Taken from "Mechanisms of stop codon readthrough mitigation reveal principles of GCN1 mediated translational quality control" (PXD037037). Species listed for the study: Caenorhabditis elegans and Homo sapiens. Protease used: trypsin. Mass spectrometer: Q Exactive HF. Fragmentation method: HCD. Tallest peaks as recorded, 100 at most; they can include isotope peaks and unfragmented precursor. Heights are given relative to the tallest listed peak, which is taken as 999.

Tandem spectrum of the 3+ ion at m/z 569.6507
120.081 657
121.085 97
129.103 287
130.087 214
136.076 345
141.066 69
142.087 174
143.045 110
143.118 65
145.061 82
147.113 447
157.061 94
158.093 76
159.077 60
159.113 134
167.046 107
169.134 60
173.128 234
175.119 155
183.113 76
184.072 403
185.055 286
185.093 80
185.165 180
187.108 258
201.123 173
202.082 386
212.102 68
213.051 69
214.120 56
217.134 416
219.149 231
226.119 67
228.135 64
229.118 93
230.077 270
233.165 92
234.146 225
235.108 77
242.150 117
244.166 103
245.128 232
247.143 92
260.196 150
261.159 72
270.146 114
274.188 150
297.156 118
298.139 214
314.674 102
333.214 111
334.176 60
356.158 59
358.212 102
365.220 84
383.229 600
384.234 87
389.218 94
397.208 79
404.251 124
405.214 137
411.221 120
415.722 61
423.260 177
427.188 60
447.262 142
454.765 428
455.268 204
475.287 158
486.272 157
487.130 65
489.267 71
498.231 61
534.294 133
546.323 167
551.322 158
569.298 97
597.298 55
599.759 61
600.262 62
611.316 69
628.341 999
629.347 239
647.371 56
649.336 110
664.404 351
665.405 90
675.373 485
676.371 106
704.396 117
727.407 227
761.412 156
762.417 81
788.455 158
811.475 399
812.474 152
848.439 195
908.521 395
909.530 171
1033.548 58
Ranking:
- K(+58.01)FLIDLASGGTAAAVSK: 0.75
Neutral mass: 1705.930 Da
Ion assignments:
- 120.081: F immonium
- 121.085: F immonium iso1
- 129.103: y1-H2O
- 130.087: y1-NH3
- 147.113: y1
- 159.077: b2-NH3++
- 159.113: a1
- 184.072: internal-SGG-H2O
- 202.082: internal-SGG
- 214.120: internal-AAA
- 234.146: y2
- 242.150: internal-AAV
- 333.214: y3
- 334.176: b2
- 404.251: y4
- 415.722: y10-H2O++
- 447.262: b3
- 475.287: y5
- 489.267: internal-FLID
- 546.323: y6
- 647.371: y7
- 675.373: b5
- 676.371: b5 iso1
- 704.396: y8
- 761.412: y9
- 762.417: y9 iso1
- 788.455: b6
- 848.439: y10